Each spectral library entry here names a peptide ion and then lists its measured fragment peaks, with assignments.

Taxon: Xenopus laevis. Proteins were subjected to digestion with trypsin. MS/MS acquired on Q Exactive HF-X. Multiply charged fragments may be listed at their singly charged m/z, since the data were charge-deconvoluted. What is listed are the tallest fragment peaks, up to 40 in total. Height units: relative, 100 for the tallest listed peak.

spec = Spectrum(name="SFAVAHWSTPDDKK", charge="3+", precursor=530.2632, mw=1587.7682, peaks=[(110.0717,11.9,"H immonium"),(120.0811,19.7,"F immonium"),(129.1024,14.7,"y(1)-H2O"),(130.0864,4.3,"y(1)-NH3"),(143.1181,3.7,"AV-CO internal"),(147.1128,6.8,"y(1)"),(159.0917,3.0,"W immonium"),(162.0915,7.6),(171.1129,3.3,"AV internal"),(181.1086,3.2,"AH-CO internal"),(207.1130,100.0,"a(2)"),(209.1036,8.0,"AH internal"),(213.6008,5.6),(235.1080,18.0,"b(2)"),(244.1298,3.1,"y(4)-H2O²⁺"),(275.2082,15.0,"y(2)"),(306.1452,6.0,"b(3)"),(308.1718,4.1,"VAH internal"),(328.1148,3.8,"PDD internal"),(351.2138,5.1),(379.2089,11.0,"AVAH internal"),(390.2344,5.0,"y(3)"),(395.1837,2.9,"AHW internal"),(456.2095,4.6,"PDDK internal"),(537.2921,3.6),(565.2895,7.3),(602.3151,13.3,"y(5)"),(652.3218,2.7),(703.3639,2.5,"y(6)"),(719.4121,3.4),(735.3580,2.5),(753.3706,3.7),(790.3943,12.1,"y(7)"),(958.4633,2.3,"y(8)-H2O"),(976.4744,20.4,"y(8)"),(1080.4781,4.3),(1113.5334,15.2,"y(9)"),(1184.5721,10.3,"y(10)"),(1283.6427,4.7,"y(11)"),(1354.6759,30.5,"y(12)")])
Probability: 99%

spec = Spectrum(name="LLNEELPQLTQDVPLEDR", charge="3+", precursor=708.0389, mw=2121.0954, peaks=[(101.0715,10.6,"Q immonium"),(102.0553,5.6,"E immonium"),(115.0870,9.4),(120.0811,18.2),(129.1022,8.4),(130.0649,6.6),(136.0759,12.7),(173.1286,8.5),(175.1192,15.8,"y(1)"),(199.1805,12.4,"a(2)"),(201.1248,5.6),(226.1189,20.4),(227.1750,6.8,"b(2)"),(244.0930,15.2),(258.0908,51.3),(290.1461,8.1,"y(2)"),(301.6337,32.7),(327.1445,16.0),(345.1394,6.1,"TQD internal"),(371.1743,7.5),(373.1336,11.8,"NEE internal"),(385.1451,14.7),(477.2386,5.2,"y(8)-H2O²⁺"),(532.2740,5.4,"y(4)"),(599.3028,16.9,"b(5)"),(629.3270,100.0,"y(5)"),(683.3351,6.7,"PQLTQD internal"),(705.3441,6.4),(712.3906,11.5,"b(6)"),(728.3965,9.1,"y(6)"),(843.4203,24.9,"y(7)"),(868.4114,5.6),(938.5060,6.4),(971.4871,7.8,"y(8)"),(972.4841,11.5),(1044.5175,52.3),(1072.5302,20.6,"y(9)"),(1186.6232,6.4),(1480.6001,5.2),(1979.7771,5.5)])
Probability: 99%

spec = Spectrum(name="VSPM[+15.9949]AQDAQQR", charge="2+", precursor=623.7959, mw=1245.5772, peaks=[(110.0716,9.5),(116.0708,8.2),(129.1024,13.7),(130.0863,6.9),(143.0816,6.4),(147.1131,10.7),(153.1025,4.6),(159.1129,6.2,"a(2)"),(161.0922,8.6),(175.1192,5.6,"y(1)"),(181.0975,5.5),(187.1075,3.5,"b(2)"),(189.0870,4.7),(213.8797,18.8),(240.1340,3.9),(245.0958,17.8,"PM[+15.9949] internal"),(258.1093,2.0),(258.1455,13.2),(276.1552,5.2),(301.6488,2.9),(316.1332,2.1,"PM[+15.9949]A internal"),(362.2042,1.9),(450.2195,3.1),(490.2352,2.3),(502.2742,11.4,"y(4)"),(515.3297,3.5),(559.2156,3.1,"PM[+15.9949]AQD internal"),(574.2627,4.1,"y(10)²⁺"),(579.2570,2.9),(586.3568,3.7),(606.3342,2.2),(617.3015,11.6,"y(5)"),(700.4003,2.2),(745.3596,17.0,"y(6)"),(816.3969,47.2,"y(7)"),(899.4334,7.1,"y(8)-CH4SO"),(963.4332,8.3,"y(8)"),(996.4860,43.6,"y(9)-CH4SO"),(996.4938,4.7),(1060.4860,100.0,"y(9)")])
Probability: 99%

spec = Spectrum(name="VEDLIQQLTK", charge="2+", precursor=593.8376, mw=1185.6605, peaks=[(101.0712,5.2,"Q immonium"),(102.0553,13.3,"E immonium"),(120.0812,4.2),(129.1024,15.3,"y(1)-H2O"),(130.0864,6.5,"y(1)-NH3"),(147.1129,14.1,"y(1)"),(183.1130,7.1),(201.1235,100.0,"a(2)"),(229.1186,65.7,"b(2)"),(240.0982,4.3),(242.1499,11.6,"IQ internal"),(245.0770,10.5,"ED internal"),(248.1607,14.8,"y(2)"),(257.1243,11.8,"QQ internal"),(301.6497,4.2),(342.2015,10.2,"DLI internal"),(344.1451,59.1,"b(3)"),(358.1606,9.5,"EDL internal"),(361.2444,12.2,"y(3)"),(370.2082,14.3,"IQQ internal"),(429.2354,8.1,"a(4)"),(453.2396,3.9),(457.2301,8.9,"b(4)"),(470.2616,5.5,"DLIQ internal"),(471.2524,4.7),(471.2932,4.6,"y(4)-H2O"),(472.2778,9.1,"y(4)-NH3"),(483.2922,5.1,"LIQQ internal"),(489.3038,18.3,"y(4)"),(598.3207,8.9),(599.3517,10.0,"y(5)-H2O"),(600.3357,19.5,"y(5)-NH3"),(617.3619,40.7,"y(5)"),(711.4051,4.0),(730.4454,49.7,"y(6)"),(843.5308,22.5,"y(7)"),(941.5355,5.0,"y(8)-NH3"),(958.5571,84.8,"y(8)"),(1069.5854,8.1,"y(9)-H2O"),(1087.5999,28.6,"y(9)")])
Probability: 99%